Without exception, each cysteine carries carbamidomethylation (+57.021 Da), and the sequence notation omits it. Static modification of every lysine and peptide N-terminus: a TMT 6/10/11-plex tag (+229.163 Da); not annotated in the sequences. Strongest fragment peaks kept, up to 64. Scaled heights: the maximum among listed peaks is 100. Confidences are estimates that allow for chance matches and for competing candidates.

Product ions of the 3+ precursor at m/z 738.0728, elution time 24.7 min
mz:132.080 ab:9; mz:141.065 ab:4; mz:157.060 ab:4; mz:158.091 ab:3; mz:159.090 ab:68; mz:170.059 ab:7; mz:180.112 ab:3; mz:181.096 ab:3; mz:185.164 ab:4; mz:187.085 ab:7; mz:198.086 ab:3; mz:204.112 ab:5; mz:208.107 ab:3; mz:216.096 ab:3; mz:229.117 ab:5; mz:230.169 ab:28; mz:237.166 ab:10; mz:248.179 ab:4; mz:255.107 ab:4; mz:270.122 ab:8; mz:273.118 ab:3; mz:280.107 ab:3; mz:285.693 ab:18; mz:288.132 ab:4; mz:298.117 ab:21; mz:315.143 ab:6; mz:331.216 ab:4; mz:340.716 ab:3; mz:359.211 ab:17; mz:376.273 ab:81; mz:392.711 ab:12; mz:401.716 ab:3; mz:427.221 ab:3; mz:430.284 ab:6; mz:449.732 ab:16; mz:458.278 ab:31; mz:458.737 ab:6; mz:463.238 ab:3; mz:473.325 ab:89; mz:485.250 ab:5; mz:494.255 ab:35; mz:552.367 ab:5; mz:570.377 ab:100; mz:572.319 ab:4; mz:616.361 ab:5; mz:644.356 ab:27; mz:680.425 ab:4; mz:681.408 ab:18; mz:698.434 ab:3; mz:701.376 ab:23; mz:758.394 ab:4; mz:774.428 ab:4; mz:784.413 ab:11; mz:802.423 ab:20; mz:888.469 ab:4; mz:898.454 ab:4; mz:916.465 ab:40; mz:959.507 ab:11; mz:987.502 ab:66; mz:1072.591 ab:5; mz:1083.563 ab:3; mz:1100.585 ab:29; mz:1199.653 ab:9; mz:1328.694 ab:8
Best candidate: EVWGTNALVEWQPPK, near certain
Chemical formula: C98[13C]8H160N22[15N]2O27; Theoretical neutral mass: 2211.2094 Da; Mass error: -5.8 ppm; Matched intensity: 81%; Bonds covered: 14 of 14; Observed mass: 2211.197 Da; Order not shown by the fragments: none
Peak labels: 570.377 -> y3; 473.325 -> y2; 376.273 -> y1; 159.090 -> Imm-W; 987.502 -> b7; 916.465 -> b6; 458.278 -> b2; 1100.585 -> b8; 230.169 -> cleaved tag; 644.356 -> b3; 701.376 -> b4; 802.423 -> b5; 681.408 -> y4-NH3; 285.693 -> y3(2+); 359.211 -> b1; 959.507 -> a7; 784.413 -> b5-H2O; 237.166 -> y2(2+); 1199.653 -> b9; 1328.694 -> b10; 430.284 -> a2; 315.143 -> int(WQ); 552.367 -> y3-H2O; 1072.591 -> a8; 229.117 -> int(VE); 616.361 -> a3; 898.454 -> b6-H2O; 774.428 -> a5; 680.425 -> y4-H2O; 331.216 -> a1; 888.469 -> a6; 255.107 -> int(GTN-H2O); 273.118 -> int(GTN); 216.096 -> int(TN); 698.434 -> y4; 1083.563 -> b8-NH3; 198.086 -> int(TN-H2O)

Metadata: Cleavage enzyme: trypsin. The fragments were produced by HCD.